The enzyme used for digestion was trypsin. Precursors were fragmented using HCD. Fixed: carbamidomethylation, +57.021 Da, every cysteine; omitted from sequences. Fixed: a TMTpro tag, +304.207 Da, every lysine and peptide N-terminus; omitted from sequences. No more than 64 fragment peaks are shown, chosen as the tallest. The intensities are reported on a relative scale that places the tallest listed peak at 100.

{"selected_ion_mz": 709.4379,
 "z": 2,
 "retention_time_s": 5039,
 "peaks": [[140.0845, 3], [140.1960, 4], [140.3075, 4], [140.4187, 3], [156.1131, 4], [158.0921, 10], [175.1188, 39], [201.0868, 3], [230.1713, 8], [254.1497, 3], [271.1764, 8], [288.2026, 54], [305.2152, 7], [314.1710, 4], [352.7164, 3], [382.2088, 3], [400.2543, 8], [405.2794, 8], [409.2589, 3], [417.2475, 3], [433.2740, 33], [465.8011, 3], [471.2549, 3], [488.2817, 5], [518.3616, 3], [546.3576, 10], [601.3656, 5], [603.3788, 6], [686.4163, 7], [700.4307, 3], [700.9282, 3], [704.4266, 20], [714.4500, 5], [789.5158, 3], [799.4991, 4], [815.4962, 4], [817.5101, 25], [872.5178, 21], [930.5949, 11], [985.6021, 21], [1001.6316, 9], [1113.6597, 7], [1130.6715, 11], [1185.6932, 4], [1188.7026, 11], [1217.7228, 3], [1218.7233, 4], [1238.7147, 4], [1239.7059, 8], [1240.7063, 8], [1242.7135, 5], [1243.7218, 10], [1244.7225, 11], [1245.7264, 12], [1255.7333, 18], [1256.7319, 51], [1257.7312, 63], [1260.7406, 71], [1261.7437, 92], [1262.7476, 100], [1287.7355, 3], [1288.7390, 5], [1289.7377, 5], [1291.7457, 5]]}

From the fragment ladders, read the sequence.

Since the precursor at m/z 709.4379 has charge 2+, its neutral mass is 1416.861 Da.

In the y series, reading runs from the C-terminus and begins at water plus a proton (19.018):
y1 175.1188: +156.1010 = R
y2 288.2026: +113.0838 = L/I
y3 417.2475: +129.0449 = E
y4 488.2817: +71.0342 = A
y5 601.3656: +113.0839 = L/I
y6 714.4500: +113.0844 = L/I
y7 815.4962: +101.0462 = T
y8 872.5178: +57.0216 = G
y9 985.6021: +113.0843 = L/I
The whole peptide (MH+) lies 432.27 above the last y ion, matching Q with the terminal +304.21

From a start of one proton (1.007), the b ions read from the N-terminal end:
b1 433.2740: +432.2667 = Q with the terminal +304.21
b2 546.3576: +113.0836 = L/I
b3 603.3788: +57.0212 = G
b4 704.4266: +101.0478 = T
b5 817.5101: +113.0835 = L/I
b6 930.5949: +113.0848 = L/I
b7 1001.6316: +71.0367 = A
b8 1130.6715: +129.0399 = E
From the last b ion to the whole peptide (MH+ - H2O): 269.19 = a gap that may be L/I + R (this step gives no order)

Match = QIGTLLAELR, mass (calc.) = 1416.863 Da. The ladders do not distinguish L from I.

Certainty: near certain, 99%
Fragment assignments:
158.0921: y1-NH3+
175.1188: y1+
271.1764: y2-NH3+
288.2026: y2+
305.2152: tag ion
314.1710: int LAE
405.2794: a1+
417.2475: y3+
433.2740: b1+
471.2549: y4-NH3+
488.2817: y4+
518.3616: a2+
546.3576: b2+
601.3656: y5+
603.3788: b3+
686.4163: b4-H2O+
700.4307: precursor-H2O++
700.9282: precursor-NH3++
704.4266: b4+
714.4500: y6+
789.5158: a5+
799.4991: b5-H2O+
815.4962: y7+
817.5101: b5+
872.5178: y8+
930.5949: b6+
985.6021: y9+
1001.6316: b7+
1130.6715: b8+